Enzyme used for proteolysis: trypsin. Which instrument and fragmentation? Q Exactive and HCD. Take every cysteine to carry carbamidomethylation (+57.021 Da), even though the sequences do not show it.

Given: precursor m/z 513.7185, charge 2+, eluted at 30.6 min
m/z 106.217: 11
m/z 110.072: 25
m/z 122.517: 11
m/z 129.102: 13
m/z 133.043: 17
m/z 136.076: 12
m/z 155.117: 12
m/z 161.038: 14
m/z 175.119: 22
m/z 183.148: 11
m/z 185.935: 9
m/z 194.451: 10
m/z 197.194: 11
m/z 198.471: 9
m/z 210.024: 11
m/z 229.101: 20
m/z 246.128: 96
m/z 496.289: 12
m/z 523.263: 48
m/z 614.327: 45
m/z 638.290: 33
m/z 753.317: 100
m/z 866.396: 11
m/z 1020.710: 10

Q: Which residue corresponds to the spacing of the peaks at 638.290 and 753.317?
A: Difference 115.027, in line with aspartate (D) (residue mass 115.027).

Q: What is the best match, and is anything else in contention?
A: CLDDGQYR
Estimated confidence: very strong

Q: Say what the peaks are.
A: a(1) (133.043), Y immonium (136.076), y(1) (175.119), a(2) (246.128), y(4) (523.263), y(5) (638.290), y(6) (753.317), y(7) (866.396)